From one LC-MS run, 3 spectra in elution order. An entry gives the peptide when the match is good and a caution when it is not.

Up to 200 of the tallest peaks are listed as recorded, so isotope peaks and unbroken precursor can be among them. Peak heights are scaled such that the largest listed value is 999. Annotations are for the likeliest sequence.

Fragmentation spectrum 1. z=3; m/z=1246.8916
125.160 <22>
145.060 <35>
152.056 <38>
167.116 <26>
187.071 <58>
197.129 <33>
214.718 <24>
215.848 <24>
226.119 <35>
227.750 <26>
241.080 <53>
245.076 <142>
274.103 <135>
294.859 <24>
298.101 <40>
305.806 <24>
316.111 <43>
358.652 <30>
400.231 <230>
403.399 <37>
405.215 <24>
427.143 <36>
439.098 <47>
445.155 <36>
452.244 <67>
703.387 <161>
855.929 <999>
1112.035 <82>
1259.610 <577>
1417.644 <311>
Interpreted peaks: 145.060 -> b2+ | 187.071 -> internal GE | 197.129 -> internal PV | 226.119 -> internal PQ | 274.103 -> b3+ | 400.231 -> y3+ | 703.387 -> y6+ | 855.929 -> y16++ | 1112.035 -> y21++ | 1259.610 -> y11+ | 1417.644 -> b15-H3PO4+
First choice: SGEIPSEQHPGASAS(ph)PPC(cam)ASPPVSAPASWDFGVPQR isolated at M+1
Reliability: very weak
Alternative assignments: SGEIPSEQHPGAS(ph)ASPPC(cam)ASPPVSAPASWDFGVPQR isolated at M+1 [very weak]; SGEIPS(ph)EQHPGASASPPC(cam)ASPPVSAPASWDFGVPQR isolated at M+1 [very weak]
These differ only in where the modification sits.
Precursor neutral mass: 3737.653 Da (M+1 peak)

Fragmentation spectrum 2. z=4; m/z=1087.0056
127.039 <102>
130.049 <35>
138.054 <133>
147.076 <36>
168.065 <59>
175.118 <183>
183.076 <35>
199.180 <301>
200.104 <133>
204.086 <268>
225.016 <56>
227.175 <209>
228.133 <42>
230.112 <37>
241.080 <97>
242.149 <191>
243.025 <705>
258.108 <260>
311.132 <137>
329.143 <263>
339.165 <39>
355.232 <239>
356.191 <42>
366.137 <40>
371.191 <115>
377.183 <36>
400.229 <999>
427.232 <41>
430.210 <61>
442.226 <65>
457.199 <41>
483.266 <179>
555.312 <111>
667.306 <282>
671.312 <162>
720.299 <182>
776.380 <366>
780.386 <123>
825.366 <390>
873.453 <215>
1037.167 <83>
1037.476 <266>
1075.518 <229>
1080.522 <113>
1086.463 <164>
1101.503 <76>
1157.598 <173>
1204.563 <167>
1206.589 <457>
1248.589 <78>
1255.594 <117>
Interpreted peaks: 175.118 -> y1+ | 199.180 -> a2+ | 200.104 -> internal AQ | 227.175 -> b2+ | 228.133 -> internal NL | 230.112 -> internal QE-CO | 242.149 -> internal LQ | 258.108 -> internal QE | 311.132 -> internal QEA-H2O | 329.143 -> internal QEA | 355.232 -> b3+ | 356.191 -> internal QNL | 371.191 -> internal LQE | 400.229 -> y3+ | 427.232 -> internal AQNL | 430.210 -> internal NLMA | 442.226 -> internal LQEA | 483.266 -> y4-H3PO4+ | 555.312 -> b5+ | 671.312 -> y12-H3PO4++ | 720.299 -> y12++ | 776.380 -> y14-H3PO4++ | 780.386 -> b7-NH3+ | 825.366 -> y14++ | 873.453 -> y8-H3PO4+ | 1037.476 -> y19-H3PO4++ | 1075.518 -> y10-H3PO4+ | 1204.563 -> y11-H3PO4+ | 1206.589 -> y22-H3PO4++
First choice: ILQEAQNLMALTNVDT(ph)PLKGGLNT(ph)PLHESDFSGVT(ph)PQR
Reliability: weak
Alternative assignments: ILQEAQNLMALT(ph)NVDTPLKGGLNT(ph)PLHESDFSGVT(ph)PQR [very weak]
These differ only in where the modification sits.
Precursor neutral mass: 4343.993 Da

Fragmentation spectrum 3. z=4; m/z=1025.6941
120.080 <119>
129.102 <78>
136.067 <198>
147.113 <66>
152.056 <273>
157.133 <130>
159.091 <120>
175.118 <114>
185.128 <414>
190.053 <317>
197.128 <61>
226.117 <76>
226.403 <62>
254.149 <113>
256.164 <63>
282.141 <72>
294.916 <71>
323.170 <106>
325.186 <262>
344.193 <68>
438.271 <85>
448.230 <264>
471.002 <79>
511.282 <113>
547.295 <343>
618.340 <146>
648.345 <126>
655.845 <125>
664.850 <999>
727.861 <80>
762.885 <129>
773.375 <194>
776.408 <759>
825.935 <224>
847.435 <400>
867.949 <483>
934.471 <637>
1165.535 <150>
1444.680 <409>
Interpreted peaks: 120.080 -> imm. F | 157.133 -> a2+ | 159.091 -> imm. W | 175.118 -> y1+ | 185.128 -> b2+ | 197.128 -> internal PV | 254.149 -> internal PVG | 256.164 -> b3+ | 325.186 -> b4-H3PO4+ | 438.271 -> b5-H3PO4+ | 448.230 -> y3+ | 547.295 -> y4+ | 618.340 -> y5+ | 655.845 -> y13-H2O++ | 664.850 -> y13++ | 727.861 -> y15-H3PO4++ | 776.408 -> y7+ | 825.935 -> y17-H3PO4++ | 847.435 -> y8+ | 934.471 -> y9+
First choice: ALAS(ph)IYS(ph)PDHTNNSFSSNPSTPVGS(ph)PPSLSAGTAVWSR
Reliability: weak
Alternative assignments: ALASIY(ph)S(ph)PDHTNNSFSSNPSTPVGS(ph)PPSLSAGTAVWSR [very weak]
These differ only in where the modification sits.
Precursor neutral mass: 4098.747 Da

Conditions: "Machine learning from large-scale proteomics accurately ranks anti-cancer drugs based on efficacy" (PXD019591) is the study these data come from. The biological source of the sample is Homo sapiens. Sample details: material: cancer cell line. The protein sample was treated with trypsin for digestion. Spectra from Q Exactive Plus.